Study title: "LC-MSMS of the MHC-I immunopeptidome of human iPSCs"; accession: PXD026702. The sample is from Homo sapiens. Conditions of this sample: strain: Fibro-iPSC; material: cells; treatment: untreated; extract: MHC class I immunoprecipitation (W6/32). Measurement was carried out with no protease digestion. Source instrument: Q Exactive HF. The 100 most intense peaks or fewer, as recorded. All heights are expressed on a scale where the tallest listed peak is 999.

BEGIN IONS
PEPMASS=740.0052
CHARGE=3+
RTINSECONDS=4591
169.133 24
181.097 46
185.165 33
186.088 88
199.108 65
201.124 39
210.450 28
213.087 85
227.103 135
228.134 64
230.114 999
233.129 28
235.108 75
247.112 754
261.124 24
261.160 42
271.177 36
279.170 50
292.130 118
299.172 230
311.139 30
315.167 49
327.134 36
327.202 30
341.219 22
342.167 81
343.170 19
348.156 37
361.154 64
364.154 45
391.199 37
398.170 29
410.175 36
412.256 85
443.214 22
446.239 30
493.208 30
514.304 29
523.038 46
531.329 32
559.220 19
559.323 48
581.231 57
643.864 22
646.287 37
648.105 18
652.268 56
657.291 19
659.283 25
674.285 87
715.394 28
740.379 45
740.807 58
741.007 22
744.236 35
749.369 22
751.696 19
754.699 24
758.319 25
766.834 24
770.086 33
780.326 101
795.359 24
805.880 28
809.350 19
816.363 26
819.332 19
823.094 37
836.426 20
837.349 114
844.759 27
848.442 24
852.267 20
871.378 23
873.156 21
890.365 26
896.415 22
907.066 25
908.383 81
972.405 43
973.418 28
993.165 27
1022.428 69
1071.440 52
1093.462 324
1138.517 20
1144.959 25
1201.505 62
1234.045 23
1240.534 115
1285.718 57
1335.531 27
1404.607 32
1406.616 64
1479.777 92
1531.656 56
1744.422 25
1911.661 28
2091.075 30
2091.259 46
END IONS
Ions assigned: 230.114 -> y2, 361.154 -> y3, 581.231 -> b5, 652.268 -> b6, 780.326 -> b7, 908.383 -> b8, 1022.428 -> b9, 1093.462 -> b10, 1240.534 -> b11, 1531.656 -> b13, 213.087 -> y2-NH3, 327.202 -> int. VLN, 341.219 -> int. QVL, 391.199 -> int. YQV
Sequence: AQHDEAQQNAFYQVLNMPN
Chance of being right: 0.99
Modifications: none | Elemental formula: C95H140N28O32S | Theoretical neutral mass: 2216.9909 Da | Error: +1.3 ppm | Share of listed intensity explained: 33% | Source protein: Immunoglobulin G-binding protein A (spa, P38507) | Protein's organism: Staphylococcus aureus | Precursor neutral mass: 2216.994 Da | Order taken from the database: A1-E5, Y12-Q13, V14-N16, P18-N19